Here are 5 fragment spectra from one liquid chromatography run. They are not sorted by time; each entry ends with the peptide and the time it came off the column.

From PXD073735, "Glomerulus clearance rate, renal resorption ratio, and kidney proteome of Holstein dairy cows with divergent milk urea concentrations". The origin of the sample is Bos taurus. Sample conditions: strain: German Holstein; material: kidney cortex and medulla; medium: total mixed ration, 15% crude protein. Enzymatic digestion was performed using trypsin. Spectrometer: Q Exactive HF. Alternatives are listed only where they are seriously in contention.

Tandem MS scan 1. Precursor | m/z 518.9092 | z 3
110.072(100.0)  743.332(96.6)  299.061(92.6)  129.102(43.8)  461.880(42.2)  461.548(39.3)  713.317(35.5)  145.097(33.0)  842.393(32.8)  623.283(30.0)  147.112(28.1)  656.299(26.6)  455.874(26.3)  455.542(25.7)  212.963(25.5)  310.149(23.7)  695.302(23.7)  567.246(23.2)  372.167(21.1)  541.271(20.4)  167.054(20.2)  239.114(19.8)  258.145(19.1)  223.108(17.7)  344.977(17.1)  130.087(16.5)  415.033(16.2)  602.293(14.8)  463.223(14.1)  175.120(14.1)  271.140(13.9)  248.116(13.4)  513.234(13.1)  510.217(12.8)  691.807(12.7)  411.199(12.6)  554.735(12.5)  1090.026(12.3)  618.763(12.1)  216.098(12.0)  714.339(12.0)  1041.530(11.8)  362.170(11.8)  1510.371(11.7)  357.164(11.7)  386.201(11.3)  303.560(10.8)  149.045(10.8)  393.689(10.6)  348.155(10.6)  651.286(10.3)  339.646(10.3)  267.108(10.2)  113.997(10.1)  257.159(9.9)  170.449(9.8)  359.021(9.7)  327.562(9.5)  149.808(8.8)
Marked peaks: imm(H) at 110.07 | y6 at 743.33 | y1-H2O at 129.10 | y12 3+ isotope at 461.88 | y12 3+ at 461.55 | b7 at 713.32 | a2 at 145.10 | y7 at 842.39 | y11 2+ at 623.28 | y1 at 147.11 | y5 at 656.30 | b3 at 310.15 | b7-H2O at 695.30 | b6-H2O at 567.25 | y6 2+ at 372.17 | y4 at 541.27 | internal-HT at 239.11 | y2-NH3 at 258.15 | y1-NH3 at 130.09 | y4 2+ at 271.14 | precursor-NH3 3+ at 513.23 | y12 2+ at 691.81 | b4 at 411.20 | internal-SQ at 216.10 | b7 2+ at 357.16 | y3-H2O at 386.20 | b7-H2O 2+ at 348.16 | internal-HE at 267.11 | y2-H2O at 257.16
Top hit: TAHTSSQVSDHEQK [99%]
tR = 8.1 min

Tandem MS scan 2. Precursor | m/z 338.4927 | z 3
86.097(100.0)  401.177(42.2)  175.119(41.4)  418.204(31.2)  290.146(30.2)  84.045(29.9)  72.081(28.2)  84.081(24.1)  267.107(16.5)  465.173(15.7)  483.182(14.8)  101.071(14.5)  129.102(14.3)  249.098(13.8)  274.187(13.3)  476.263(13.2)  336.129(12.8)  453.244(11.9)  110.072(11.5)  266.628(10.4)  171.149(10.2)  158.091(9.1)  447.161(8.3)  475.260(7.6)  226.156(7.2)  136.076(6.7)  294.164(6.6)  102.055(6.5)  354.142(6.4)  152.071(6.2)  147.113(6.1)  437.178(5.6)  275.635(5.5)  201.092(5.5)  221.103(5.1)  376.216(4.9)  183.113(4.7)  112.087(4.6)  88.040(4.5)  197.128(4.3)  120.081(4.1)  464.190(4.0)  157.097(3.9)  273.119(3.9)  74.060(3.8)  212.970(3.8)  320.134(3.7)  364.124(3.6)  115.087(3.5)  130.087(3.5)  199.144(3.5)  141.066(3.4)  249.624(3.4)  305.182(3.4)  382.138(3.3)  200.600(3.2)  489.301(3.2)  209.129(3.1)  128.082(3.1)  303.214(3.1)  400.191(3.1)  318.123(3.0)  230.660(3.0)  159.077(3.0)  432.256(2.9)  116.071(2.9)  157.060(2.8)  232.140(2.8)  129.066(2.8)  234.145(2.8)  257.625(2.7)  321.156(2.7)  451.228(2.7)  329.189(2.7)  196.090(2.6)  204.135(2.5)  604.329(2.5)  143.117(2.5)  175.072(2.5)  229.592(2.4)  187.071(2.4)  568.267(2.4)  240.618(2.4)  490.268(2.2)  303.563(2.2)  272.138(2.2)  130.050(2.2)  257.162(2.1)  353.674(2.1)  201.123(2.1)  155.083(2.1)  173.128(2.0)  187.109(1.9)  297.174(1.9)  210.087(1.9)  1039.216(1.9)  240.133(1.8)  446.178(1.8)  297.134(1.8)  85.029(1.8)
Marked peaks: imm(L/I) at 86.10 | y3-NH3 at 401.18 | y1 at 175.12 | y3 at 418.20 | y2 at 290.15 | imm(E-H2O) at 84.05 | b2 at 267.11 | b4-H2O at 465.17 | b4 at 483.18 | imm(Q) at 101.07 | b2-H2O at 249.10 | b3-H2O at 336.13 | imm(H) at 110.07 | y1-NH3 at 158.09 | a1 at 102.06 | b3 at 354.14 | y3-NH3 2+ at 201.09 | imm(R-NH3) at 112.09 | imm(D) at 88.04 | y2-NH3 at 273.12 | y3-H2O 2+ at 200.60 | y3-H2O at 400.19 | y2-H2O at 272.14
Top hit: EHSELQDR [99%]
tR = 9.5 min

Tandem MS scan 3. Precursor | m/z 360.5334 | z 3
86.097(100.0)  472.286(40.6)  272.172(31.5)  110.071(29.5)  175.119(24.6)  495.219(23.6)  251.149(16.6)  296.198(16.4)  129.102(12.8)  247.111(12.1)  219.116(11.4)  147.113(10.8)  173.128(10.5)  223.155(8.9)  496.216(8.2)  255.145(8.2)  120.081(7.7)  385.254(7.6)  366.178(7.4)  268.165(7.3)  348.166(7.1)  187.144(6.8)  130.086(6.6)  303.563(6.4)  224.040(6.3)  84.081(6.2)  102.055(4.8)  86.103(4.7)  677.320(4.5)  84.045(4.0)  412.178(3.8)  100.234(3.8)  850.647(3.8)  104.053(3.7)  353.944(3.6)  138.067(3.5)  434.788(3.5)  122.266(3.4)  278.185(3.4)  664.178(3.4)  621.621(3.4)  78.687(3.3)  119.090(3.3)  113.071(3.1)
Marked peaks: imm(L/I) at 86.10 | y4 at 472.29 | y2 at 272.17 | imm(H) at 110.07 | y1 at 175.12 | b4 at 495.22 | b2 at 251.15 | a2 at 223.16 | y2-NH3 at 255.15 | y3 at 385.25 | b3 at 366.18 | b6 2+ at 348.17 | imm(E) at 102.06 | b6-H2O at 677.32 | imm(E-H2O) at 84.05
Top hit: HIDELSLPR [99%]
tR = 39.7 min

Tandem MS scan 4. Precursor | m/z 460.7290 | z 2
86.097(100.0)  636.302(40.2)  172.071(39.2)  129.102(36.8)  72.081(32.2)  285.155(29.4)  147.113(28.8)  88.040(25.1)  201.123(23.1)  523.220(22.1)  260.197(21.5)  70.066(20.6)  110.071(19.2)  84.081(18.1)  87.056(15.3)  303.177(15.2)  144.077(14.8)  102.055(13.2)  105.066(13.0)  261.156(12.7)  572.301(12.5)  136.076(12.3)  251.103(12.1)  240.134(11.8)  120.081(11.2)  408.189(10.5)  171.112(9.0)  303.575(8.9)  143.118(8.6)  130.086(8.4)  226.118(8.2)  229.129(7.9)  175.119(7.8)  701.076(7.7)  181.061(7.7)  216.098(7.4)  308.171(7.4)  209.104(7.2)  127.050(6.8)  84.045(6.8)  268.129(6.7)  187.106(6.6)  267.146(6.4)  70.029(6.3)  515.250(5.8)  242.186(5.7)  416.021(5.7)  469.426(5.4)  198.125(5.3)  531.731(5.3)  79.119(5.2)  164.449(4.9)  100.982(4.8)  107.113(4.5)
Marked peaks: imm(L/I) at 86.10 | y5 at 636.30 | b2 at 172.07 | y1-H2O at 129.10 | b3 at 285.16 | y1 at 147.11 | imm(D) at 88.04 | y4 at 523.22 | imm(K-NH3) at 84.08 | a1 at 87.06 | a2 at 144.08 | y2 at 261.16 | y5-CH4SO at 572.30 | y3 at 408.19 | internal-GL at 171.11 | internal-GL-CO at 143.12 | y1-NH3 at 130.09 | b3-NH3 at 268.13 | b3-H2O at 267.15
Top hit: NGLLDM[Oxidation]NK [99%]
tR = 28.1 min

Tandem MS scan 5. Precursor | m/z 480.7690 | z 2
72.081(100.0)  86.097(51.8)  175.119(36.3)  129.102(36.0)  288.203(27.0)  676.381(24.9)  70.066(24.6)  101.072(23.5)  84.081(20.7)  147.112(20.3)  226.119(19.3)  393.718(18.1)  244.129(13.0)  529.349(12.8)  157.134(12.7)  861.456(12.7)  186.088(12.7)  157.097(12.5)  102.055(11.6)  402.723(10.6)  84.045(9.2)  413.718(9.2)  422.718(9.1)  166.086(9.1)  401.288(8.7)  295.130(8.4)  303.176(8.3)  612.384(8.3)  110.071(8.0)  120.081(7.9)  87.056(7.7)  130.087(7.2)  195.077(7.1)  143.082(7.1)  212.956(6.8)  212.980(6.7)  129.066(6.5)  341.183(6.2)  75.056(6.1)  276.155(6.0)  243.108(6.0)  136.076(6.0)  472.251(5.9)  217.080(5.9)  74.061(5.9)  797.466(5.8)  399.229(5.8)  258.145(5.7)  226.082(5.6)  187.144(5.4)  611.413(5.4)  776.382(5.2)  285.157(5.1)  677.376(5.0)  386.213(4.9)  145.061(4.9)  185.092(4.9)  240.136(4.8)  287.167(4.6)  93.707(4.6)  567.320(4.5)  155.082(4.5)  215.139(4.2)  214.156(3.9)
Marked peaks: imm(V) at 72.08 | imm(L/I) at 86.10 | y1 at 175.12 | a2 at 129.10 | y2 at 288.20 | y5 at 676.38 | imm(Q) at 101.07 | y4 at 529.35 | y7 at 861.46 | internal-GQ at 186.09 | b2 at 157.10 | y6 2+ at 402.72 | imm(Q-NH3) at 84.05 | y7-NH3 2+ at 422.72 | y3 at 401.29 | y5-CH4SO at 612.38 | precursor-NH3 2+ at 472.25 | y7-CH4SO at 797.47 | b3 at 285.16
Top hit: VGQM[Oxidation]QILR [99%]
tR = 23.4 min